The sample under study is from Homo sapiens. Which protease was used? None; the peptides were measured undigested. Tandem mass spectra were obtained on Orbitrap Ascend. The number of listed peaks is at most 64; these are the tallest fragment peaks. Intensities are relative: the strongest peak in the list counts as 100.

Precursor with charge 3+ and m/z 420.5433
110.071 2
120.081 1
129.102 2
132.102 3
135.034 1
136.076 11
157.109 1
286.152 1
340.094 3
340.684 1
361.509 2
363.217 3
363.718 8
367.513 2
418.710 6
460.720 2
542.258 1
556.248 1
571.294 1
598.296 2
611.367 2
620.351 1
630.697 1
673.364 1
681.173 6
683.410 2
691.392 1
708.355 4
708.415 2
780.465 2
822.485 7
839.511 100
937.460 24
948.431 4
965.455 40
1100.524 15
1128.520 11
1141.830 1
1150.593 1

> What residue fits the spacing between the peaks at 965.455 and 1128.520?
Delta = 163.065; match: tyrosine (Y) (residue mass 163.063).

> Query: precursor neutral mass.
Result 1258.608 Da; calc: (m/z − 1.00728) × 3.

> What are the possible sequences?
REERHQEYL
Match confidence: 99%

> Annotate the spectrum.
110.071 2 imm H
120.081 1 n/a
129.102 2 n/a
132.102 3 y1
135.034 1 n/a
136.076 11 imm Y
157.109 1 n/a
286.152 1 b2
340.094 3 n/a
340.684 1 n/a
361.509 2 n/a
363.217 3 n/a
363.718 8 n/a
367.513 2 n/a
418.710 6 b6(2+)
460.720 2 n/a
542.258 1 n/a
556.248 1 b8-NH3(2+)
571.294 1 b4
598.296 2 n/a
611.367 2 n/a
620.351 1 n/a
630.697 1 n/a
673.364 1 n/a
681.173 6 n/a
683.410 2 n/a
691.392 1 n/a
708.355 4 b5
708.415 2 n/a
780.465 2 n/a
822.485 7 n/a
839.511 100 n/a
937.460 24 a7
948.431 4 b7-NH3
965.455 40 b7
1100.524 15 a8
1128.520 11 b8
1141.830 1 n/a
1150.593 1 n/a